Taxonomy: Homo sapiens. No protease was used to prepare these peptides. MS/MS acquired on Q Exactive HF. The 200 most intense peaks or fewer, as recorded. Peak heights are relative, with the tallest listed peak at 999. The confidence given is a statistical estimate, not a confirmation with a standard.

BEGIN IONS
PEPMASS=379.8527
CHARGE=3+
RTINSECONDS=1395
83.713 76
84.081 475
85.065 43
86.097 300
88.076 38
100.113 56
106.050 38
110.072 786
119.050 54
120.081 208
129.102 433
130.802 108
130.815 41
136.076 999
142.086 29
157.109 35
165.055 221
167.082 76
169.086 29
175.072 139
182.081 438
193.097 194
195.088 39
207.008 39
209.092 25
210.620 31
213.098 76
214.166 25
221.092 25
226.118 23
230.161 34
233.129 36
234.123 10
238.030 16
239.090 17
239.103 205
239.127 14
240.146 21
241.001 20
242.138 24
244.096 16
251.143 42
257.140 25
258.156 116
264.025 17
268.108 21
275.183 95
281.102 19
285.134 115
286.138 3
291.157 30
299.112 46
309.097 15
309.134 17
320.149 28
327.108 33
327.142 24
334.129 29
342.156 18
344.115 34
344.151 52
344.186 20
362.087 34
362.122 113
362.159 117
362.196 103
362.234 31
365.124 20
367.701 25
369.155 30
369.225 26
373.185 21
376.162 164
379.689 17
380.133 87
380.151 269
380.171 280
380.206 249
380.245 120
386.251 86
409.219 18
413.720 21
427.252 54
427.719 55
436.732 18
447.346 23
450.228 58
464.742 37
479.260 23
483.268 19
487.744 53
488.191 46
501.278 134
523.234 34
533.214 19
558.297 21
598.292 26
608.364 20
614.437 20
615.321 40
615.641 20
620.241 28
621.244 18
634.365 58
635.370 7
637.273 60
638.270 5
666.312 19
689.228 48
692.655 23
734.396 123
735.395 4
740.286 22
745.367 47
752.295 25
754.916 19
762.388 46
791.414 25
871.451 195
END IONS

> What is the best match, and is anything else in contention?
RTKDNFHGY
Confidence: near certain, 99%

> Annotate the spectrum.
84.081 imm K-NH3, 110.072 imm H, 120.081 imm F, 136.076 imm Y, 182.081 y1+, 195.088 int(HG), 221.092 y2-H2O+, 230.161 a2+, 239.103 y2+, 240.146 b2-H2O+, 242.138 b4-H2O++, 251.143 b4++, 257.140 int(FH-CO), 258.156 b2+, 285.134 int(FH), 286.138 int(FH) isotope, 342.156 int(FHG), 369.225 b3-NH3+, 373.185 b6-NH3++, 376.162 y3+, 386.251 b3+, 450.228 b7++, 483.268 b4-H2O+, 501.278 b4+, 523.234 y4+, 598.292 b5-NH3+, 615.321 b5+, 620.241 y5-NH3+, 621.244 y5-NH3+ isotope, 637.273 y5+, 734.396 a6+, 735.395 a6+ isotope, 745.367 b6-NH3+, 752.295 y6+, 762.388 b6+